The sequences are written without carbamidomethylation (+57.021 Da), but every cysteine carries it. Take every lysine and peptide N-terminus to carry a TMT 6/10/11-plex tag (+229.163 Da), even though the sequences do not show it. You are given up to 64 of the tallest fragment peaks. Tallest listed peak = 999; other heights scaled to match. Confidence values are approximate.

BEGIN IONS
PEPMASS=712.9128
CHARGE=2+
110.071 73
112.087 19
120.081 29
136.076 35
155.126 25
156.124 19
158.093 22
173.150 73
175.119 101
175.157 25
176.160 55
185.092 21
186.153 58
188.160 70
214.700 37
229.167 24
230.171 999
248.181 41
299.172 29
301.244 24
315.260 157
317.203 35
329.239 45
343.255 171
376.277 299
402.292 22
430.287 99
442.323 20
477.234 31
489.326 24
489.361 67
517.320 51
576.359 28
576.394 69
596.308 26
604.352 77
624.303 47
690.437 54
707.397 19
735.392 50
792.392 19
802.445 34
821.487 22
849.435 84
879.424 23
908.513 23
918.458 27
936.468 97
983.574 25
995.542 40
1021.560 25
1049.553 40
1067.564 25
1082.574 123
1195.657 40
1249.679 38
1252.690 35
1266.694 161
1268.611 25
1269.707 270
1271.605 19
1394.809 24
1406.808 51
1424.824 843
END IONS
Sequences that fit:
#1 LSSSMNSIK, 99%
Formula: C55[13C]8H111N13[15N]2O19S | Monoisotopic mass: 1423.8110 Da | Precursor error: +0.0 ppm | Matched intensity: 66% | Bond coverage: 8 of 8 | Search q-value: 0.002 | Protein's organism: Homo sapiens | Neutral mass: 1423.811 Da
Annotation:
230.171 tag ion
315.260 a1+
343.255 b1+
376.277 y1+
402.292 a2+
430.287 b2+
489.326 a3+
489.361 y2+
517.320 b3+
576.359 a4+
576.394 y3+
604.352 b4+
690.437 y4+
707.397 a5+
735.392 b5+
849.435 b6+
908.513 y6+
918.458 b7-H2O+
936.468 b7+
995.542 y7+
1021.560 a8+
1049.553 b8+
1082.574 y8+
1424.824 parent+

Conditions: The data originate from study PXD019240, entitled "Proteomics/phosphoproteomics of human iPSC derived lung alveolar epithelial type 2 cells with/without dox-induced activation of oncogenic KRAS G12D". Source organism: Homo sapiens. Recorded for this sample: strain: iPSC line with NKX2-1 GFP and SFTPC tdTomato reporters; material: iPSC-derived alveolar epithelial type 2 cells; genotype: doxycycline-inducible KRAS G12D in AAVS1; extract: whole proteome; tmt mix: doxycycline vs vehicle. Digestion of the proteins employed trypsin. The measurements were made on Q Exactive HF-X. Fragments with a clear isotope pattern were recalculated as singly charged ions.